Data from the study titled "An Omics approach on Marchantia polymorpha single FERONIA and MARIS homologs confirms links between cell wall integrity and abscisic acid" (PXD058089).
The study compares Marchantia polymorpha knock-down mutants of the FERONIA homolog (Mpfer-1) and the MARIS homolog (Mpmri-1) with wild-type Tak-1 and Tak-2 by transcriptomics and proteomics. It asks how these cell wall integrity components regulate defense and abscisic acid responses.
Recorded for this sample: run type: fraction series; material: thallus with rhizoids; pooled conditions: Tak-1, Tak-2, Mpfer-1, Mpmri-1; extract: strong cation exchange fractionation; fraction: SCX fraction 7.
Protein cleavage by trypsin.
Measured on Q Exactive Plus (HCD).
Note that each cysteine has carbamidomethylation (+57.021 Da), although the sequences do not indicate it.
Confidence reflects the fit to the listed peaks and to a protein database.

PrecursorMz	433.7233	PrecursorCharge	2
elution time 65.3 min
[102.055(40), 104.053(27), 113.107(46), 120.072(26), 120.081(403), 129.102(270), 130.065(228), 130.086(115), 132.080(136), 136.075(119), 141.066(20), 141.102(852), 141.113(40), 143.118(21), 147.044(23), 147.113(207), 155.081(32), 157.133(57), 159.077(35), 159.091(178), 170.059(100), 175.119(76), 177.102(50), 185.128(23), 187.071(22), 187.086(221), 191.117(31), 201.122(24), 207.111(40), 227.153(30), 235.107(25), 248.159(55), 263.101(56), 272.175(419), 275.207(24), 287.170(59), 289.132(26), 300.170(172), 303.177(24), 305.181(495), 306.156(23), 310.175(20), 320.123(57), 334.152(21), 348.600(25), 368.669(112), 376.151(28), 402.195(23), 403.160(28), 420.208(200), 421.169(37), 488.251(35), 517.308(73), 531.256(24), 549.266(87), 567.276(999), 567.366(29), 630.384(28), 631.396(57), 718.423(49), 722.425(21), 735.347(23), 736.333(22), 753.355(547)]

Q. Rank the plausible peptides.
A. LWFDGTK - high, 99%

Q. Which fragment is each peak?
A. 147.113 (y1), 248.159 (y2), 305.181 (y3), 420.208 (y4), 567.276 (y5), 753.355 (y6), 300.170 (b2), 129.102 (y1-H2O), 130.086 (y1-NH3), 287.170 (y3-H2O), 402.195 (y4-H2O), 549.266 (y5-H2O), 735.347 (y6-H2O), 736.333 (y6-NH3), 368.669 (y6-NH3(2+)), 272.175 (a2), 141.066 (int. GT-H2O), 159.077 (int. GT), 235.107 (int. FD-CO), 263.101 (int. FD), 320.123 (int. FDG), 334.152 (int. WF), 421.169 (int. FDGT), 120.081 (F immonium), 159.091 (W immonium)